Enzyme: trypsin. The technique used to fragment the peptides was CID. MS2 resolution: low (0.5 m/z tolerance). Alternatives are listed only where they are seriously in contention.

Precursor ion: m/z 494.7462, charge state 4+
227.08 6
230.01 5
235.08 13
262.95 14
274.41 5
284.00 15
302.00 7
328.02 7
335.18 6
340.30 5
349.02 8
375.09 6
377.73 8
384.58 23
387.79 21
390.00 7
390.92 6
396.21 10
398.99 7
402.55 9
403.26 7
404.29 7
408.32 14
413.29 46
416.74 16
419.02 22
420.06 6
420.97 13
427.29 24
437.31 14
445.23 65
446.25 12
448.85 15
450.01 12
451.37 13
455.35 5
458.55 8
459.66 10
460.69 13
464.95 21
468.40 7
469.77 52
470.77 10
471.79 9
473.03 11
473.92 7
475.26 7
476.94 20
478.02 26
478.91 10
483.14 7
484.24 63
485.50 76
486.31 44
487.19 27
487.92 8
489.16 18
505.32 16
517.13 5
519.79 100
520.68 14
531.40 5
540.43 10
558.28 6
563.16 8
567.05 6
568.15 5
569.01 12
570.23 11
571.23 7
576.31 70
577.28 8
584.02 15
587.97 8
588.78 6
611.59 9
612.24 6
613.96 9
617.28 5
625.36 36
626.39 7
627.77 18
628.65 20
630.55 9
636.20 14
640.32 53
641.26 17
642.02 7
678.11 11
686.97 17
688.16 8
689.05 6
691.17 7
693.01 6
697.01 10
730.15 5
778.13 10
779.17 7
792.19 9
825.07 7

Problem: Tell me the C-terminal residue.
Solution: It is lysine (K).

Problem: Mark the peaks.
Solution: y3 +HEK at 413.29; y9^2 at 484.24; y10^2 +A at 519.79; y13^2 +GAL at 640.32; y14^2 +L at 697.01; b7^2 at 377.73; b9^2 +AL at 469.77; b10^2 +A at 505.32; y11^2 or b12^2 at 576.31

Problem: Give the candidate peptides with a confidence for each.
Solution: EHTSELGALAAAGFAHHEK
Match probability: 0.99

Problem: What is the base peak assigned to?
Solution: At m/z 519.79 the ion is y10^2, which denotes the last 10 residues (AAAGFAHHEK), charge 2+.

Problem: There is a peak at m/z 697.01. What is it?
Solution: That's y14^2 at m/z 697.01, in other words the last 14 residues (LGALAAAGFAHHEK), charge 2+.